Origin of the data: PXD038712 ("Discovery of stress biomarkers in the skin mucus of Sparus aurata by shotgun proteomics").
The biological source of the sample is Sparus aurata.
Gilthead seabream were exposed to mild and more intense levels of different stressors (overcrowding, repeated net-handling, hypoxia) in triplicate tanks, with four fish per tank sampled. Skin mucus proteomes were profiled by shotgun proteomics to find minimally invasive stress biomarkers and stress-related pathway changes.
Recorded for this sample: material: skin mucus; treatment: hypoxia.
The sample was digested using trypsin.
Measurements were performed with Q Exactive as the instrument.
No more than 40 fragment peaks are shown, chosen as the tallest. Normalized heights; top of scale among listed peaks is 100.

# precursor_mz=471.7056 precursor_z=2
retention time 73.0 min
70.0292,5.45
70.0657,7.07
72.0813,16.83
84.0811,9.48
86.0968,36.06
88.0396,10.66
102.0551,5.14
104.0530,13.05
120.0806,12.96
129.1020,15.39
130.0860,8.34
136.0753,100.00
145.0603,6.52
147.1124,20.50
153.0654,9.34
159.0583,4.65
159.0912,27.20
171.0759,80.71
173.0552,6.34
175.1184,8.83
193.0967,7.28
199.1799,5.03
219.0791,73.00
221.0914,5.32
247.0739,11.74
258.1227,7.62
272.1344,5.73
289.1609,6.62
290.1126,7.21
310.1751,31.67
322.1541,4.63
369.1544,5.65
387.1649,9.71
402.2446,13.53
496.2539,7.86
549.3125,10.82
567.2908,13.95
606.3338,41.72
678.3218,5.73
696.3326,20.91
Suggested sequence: DMEAWYK
Posterior probability: 0.99
Competing matches: n/a
PTMs: none; Precursor mass error: +1.4 ppm; Bond coverage: 5 of 6; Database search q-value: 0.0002; From protein: Keratin 97 (LOC115578798, A0A671TRP5); Taxon: Sparus aurata; Neutral mass: 941.397 Da
Identified fragments: {"147.1124": "y1", "310.1751": "y2", "496.2539": "y3", "567.2908": "y4", "696.3326": "y5", "247.0739": "b2", "129.1020": "y1-H2O", "130.0860": "y1-NH3", "678.3218": "y5-H2O", "88.0396": "a1", "219.0791": "a2", "258.1227": "internal AW", "369.1544": "internal EAW-H2O", "387.1649": "internal EAW", "84.0811": "imm(K-NH3)", "102.0551": "imm(E)", "104.0530": "imm(M)", "136.0753": "imm(Y)", "159.0912": "imm(W)"}